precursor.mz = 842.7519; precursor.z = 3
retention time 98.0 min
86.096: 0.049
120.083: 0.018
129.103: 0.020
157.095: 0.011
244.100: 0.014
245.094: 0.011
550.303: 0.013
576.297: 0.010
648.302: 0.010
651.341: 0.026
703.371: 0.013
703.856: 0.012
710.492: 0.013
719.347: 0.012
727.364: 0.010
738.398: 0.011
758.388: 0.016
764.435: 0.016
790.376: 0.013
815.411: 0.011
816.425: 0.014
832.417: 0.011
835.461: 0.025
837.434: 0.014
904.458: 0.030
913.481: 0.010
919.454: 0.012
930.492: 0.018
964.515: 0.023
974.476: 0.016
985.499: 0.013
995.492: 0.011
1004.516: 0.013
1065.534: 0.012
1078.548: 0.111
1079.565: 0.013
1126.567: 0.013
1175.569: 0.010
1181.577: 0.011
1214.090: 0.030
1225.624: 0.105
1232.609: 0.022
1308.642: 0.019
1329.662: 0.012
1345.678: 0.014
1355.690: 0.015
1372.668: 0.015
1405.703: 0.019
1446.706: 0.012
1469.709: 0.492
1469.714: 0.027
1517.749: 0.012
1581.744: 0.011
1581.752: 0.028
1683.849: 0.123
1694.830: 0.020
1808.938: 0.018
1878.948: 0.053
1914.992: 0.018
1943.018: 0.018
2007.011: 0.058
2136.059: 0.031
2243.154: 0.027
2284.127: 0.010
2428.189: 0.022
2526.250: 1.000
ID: VGSFEQALIAYFNRDHAELM[Oxidation]AK [0.90]
Calculated mass: 2525.2373 Da; Error: -1.4 ppm; Matched intensity: 51%; Cleavages seen: 9 of 21; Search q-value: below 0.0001; Source protein: ATP synthase subunit alpha (atpA, C3K1E8); Position in protein: 465-486; Protein's organism: Pseudomonas fluorescens; Observed mass: 2525.234 Da; Order not fixed by the main ion series: S3-F4, A10-D15, H16-K22
Annotated peaks:
| m/z | ion |
|---|---|
| 815.411 | y7 |
| 1581.752 | y13 |
| 1694.830 | y14 |
| 904.458 | y15^2 |
| 1878.948 | y16 |
| 2007.011 | y17 |
| 2136.059 | y18 |
| 1214.090 | y21^2 |
| 157.095 | b2 |
| 648.302 | b6 |
| 719.347 | b7 |
| 832.417 | b8 |
| 1446.706 | y12-64 |
| 1517.749 | y13-64 |
| 1943.018 | y17-64 |
| 995.492 | y17-17^2 |
| 1308.642 | b12-18 |
| 1181.577 | b21-18^2 |
| 129.103 | a2 |
| 2526.250 | precursor |
| 86.096 | imm L/I |
| 120.083 | imm F |

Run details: Species: Pseudomonas fluorescens. Cultures grown 24 h in BHI broth, pelleted; whole-cell lysates urea-denatured, cysteines alkylated with iodoacetamide, trypsin digested; nanoLC-MS/MS on TripleTOF 6600 with information-dependent acquisition, ProteinPilot search against UniProt P. fluorescens. Conditions of this sample: material: cells; medium: BHI broth; time: 24 h growth; extract: whole-cell lysate, tryptic digest. Peptides were produced with trypsin as the protease. Acquisition instrument: TripleTOF 6600.